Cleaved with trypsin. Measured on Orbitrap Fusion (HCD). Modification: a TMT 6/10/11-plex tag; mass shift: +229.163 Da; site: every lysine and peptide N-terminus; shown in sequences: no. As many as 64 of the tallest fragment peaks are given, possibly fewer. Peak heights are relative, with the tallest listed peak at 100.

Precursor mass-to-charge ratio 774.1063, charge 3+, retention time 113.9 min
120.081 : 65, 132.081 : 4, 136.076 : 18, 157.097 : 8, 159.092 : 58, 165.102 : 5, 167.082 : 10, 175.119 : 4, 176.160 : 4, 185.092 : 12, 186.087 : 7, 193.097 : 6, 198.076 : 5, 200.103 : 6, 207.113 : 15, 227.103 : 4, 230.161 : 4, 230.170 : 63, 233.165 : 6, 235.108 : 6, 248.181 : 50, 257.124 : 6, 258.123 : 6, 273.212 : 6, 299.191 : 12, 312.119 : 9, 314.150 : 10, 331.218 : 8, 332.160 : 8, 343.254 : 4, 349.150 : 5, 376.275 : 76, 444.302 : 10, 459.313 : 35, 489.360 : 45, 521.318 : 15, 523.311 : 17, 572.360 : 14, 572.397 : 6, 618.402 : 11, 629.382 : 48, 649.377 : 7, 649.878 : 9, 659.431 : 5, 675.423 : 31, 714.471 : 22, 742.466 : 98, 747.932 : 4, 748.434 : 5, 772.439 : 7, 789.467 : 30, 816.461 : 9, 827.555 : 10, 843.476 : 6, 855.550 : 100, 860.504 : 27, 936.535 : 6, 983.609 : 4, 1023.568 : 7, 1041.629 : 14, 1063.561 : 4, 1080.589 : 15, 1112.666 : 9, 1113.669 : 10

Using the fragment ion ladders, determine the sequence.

Since the precursor at m/z 774.1063 has charge 3+, its neutral mass is 2319.297 Da.

y ions read from the C-terminal end; the starting point is water plus a proton (19.018):
y1 376.275: +357.257 = K(+229.16)
y2 489.360: +113.085 = L/I
y3 618.402: +129.042 = E
y4 675.423: +57.021 = G
y5 789.467: +114.044 = N
y6 860.504: +71.037 = A
y7 1023.568: +163.064 = Y
y8 1080.589: +57.021 = G
From the final y ion to the full peptide (MH+): 1239.72 = an unread stretch

From a start of one proton (1.007), the b ions read from the N-terminal end:
b1 331.218: +330.211 = T with the terminal +229.16
b2 444.302: +113.084 = L/I
b3 572.360: +128.058 = Q
b4 629.382: +57.022 = G
b5 742.466: +113.084 = L/I
b6 855.550: +113.084 = L/I
b7 1041.629: +186.079 = W
b8 1112.666: +71.037 = A

Joining the ladders at b 1112.666 and y 1080.589: 128.06 = Q

The sequence assigned to this spectrum is TLQGLIWAQGYANGELK, and its computed mass is 2319.299 Da. Telling L from I takes more than these masses.

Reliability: 0.99
Peak annotations: 376.28 (y1); 489.36 (y2); 618.40 (y3); 675.42 (y4); 789.47 (y5); 860.50 (y6); 1023.57 (y7); 1080.59 (y8); 331.22 (b1); 444.30 (b2); 572.36 (b3); 629.38 (b4); 742.47 (b5); 855.55 (b6); 1041.63 (b7); 1112.67 (b8); 772.44 (y5-NH3); 843.48 (y6-NH3); 1063.56 (y8-NH3); 714.47 (a5); 827.56 (a6); 186.09 (internal-QG); 200.10 (internal-AQ); 207.11 (internal-YA-CO); 235.11 (internal-YA); 257.12 (internal-AQG); 258.12 (internal-WA); 349.15 (internal-QGY); 136.08 (Imm-Y); 159.09 (Imm-W); 230.17 (tag ion); 1113.67 (b8 M+1)